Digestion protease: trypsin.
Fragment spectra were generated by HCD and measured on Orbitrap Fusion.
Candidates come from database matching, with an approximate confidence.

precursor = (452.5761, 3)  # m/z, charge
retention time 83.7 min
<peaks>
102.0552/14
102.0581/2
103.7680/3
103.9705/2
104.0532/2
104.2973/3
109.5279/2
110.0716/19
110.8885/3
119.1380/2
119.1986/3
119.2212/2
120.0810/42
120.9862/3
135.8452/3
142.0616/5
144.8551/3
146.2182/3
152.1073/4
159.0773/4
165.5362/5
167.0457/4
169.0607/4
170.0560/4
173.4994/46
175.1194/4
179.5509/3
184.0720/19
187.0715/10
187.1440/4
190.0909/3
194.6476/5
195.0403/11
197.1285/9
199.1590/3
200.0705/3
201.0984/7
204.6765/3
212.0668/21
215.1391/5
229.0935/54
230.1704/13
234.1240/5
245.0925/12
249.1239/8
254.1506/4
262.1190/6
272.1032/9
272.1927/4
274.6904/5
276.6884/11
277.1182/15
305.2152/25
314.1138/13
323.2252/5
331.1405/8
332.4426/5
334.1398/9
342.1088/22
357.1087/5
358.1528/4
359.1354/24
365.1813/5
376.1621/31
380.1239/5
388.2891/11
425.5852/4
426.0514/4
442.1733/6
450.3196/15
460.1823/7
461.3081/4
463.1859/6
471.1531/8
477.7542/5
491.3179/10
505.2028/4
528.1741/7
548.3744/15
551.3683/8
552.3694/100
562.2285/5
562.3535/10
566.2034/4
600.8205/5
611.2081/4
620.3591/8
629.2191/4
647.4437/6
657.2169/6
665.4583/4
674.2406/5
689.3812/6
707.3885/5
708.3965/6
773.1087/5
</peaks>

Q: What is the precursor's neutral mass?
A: 1354.706 Da, i.e. (m/z − 1.00728) × 3.

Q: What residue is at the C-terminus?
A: It is lysine (K).

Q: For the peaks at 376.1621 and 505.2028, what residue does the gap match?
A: Taking the difference yields 129.0407, in agreement with glutamate (E), residue mass 129.0426.

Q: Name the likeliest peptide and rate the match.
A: NNFEGEITK[TMTpro] (almost certain, 99%)

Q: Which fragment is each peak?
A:
mz,ion
102.0552,Imm-E
120.0810,Imm-F
201.0984,a2
212.0668,b2-NH3
229.0935,b2
276.6884,y2++
305.2152,intact tag
334.1398,internal FEG
358.1528,b3-H2O
359.1354,b3-NH3
376.1621,b3
463.1859,internal FEGE
505.2028,b4
552.3694,y2
562.2285,b5
647.4437,y3-H2O
665.4583,y3
674.2406,b6-NH3

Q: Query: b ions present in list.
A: b2, b3, b4 and b5.

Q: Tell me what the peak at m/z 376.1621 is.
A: m/z 376.1621 is assigned as b3, that is, the first 3 residues (NNF), charge 1+.